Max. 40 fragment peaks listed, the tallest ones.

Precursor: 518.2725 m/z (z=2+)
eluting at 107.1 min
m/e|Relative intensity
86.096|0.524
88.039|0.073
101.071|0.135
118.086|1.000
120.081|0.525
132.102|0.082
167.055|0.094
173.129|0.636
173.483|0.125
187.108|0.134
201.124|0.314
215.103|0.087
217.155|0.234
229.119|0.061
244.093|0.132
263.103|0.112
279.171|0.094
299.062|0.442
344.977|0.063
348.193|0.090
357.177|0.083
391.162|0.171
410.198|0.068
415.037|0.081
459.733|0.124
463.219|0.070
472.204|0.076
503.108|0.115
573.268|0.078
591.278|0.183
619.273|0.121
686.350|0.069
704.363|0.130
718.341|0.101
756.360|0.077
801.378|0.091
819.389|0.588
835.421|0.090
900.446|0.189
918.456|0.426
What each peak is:
86.096  imm. L/I
88.039  imm. D
101.071  imm. Q
118.086  y1
120.081  imm. F
173.129  a2
187.108  internal DV-CO
201.124  b2
215.103  internal DV
217.155  y2
229.119  internal LD
244.093  internal DQ
263.103  internal FD
348.193  b3
357.177  internal DQL
391.162  internal FDQ
463.219  b4
472.204  internal DQLD
573.268  b5-H2O
591.278  b5
686.350  b6-H2O
704.363  b6
801.378  b7-H2O
819.389  b7
835.421  y7
900.446  b8-H2O
918.456  b8
Likeliest peptide: SIFDQLDVV (99%)
Modifications: none | Elemental formula: C47H74N10O16 | Precursor mass error: +1.9 ppm | Intensity explained: 80% | Bond coverage: 7 of 8 | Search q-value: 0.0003 | Source protein: 55 kDa erythrocyte membrane protein (MPP1, Q00013) | Protein positions: 261-269 | Organism: Homo sapiens | Order not shown by the fragments: S1-I2

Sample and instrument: Sample origin: Homo sapiens. Data were acquired on peptides that had not been treated with a protease. Spectra from Orbitrap Fusion, fragmentation method HCD.